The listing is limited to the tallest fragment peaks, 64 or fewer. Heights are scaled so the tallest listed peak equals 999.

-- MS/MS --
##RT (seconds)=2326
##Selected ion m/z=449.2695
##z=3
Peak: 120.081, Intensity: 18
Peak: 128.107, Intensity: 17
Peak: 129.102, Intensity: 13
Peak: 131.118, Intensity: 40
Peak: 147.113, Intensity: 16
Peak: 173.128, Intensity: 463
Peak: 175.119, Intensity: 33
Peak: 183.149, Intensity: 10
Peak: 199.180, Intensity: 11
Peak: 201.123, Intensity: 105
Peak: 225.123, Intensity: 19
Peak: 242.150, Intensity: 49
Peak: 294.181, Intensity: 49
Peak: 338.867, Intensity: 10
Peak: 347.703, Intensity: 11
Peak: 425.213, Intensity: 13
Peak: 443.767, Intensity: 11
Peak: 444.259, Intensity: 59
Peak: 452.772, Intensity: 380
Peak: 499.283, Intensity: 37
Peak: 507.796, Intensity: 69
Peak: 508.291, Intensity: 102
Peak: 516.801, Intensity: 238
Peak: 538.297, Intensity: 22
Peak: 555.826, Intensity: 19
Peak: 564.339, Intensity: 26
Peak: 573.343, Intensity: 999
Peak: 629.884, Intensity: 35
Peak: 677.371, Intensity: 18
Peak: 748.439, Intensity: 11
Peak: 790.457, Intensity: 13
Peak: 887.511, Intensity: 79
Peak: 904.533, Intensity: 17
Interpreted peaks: {"y1 +R": 175.12, "y3 +YS": 425.21, "y4 +I": 538.30, "y5²⁺ +R": 347.70, "y7 +PI": 904.53, "y7²⁺": 452.77, "y8²⁺ +Q": 516.80, "y9²⁺ +L": 573.34, "y10²⁺ +L": 629.88, "b2 +SL": 201.12, "y5-NH3": 677.37, "y6-NH3": 790.46, "y7-NH3": 887.51, "y7-H2O²⁺": 443.77, "y7-NH3²⁺": 444.26, "y8-H2O²⁺": 507.80, "y8-NH3²⁺": 508.29, "y9-H2O²⁺": 564.34, "a2": 173.13, "LQ internal": 242.15}
Peptide call: SLLQPIRIYSR
Confidence in the match: 99%
Elemental formula: C61H104N18O16 | Error: -0.8 ppm | Share of listed intensity explained: 91% | Cleavages seen: 8 of 10 | Residues whose order the peaks leave open: P5-I6, Y9-S10

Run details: Conditions of this sample: run type: standard. The data were collected using HCD fragmentation. Material: synthetic peptides.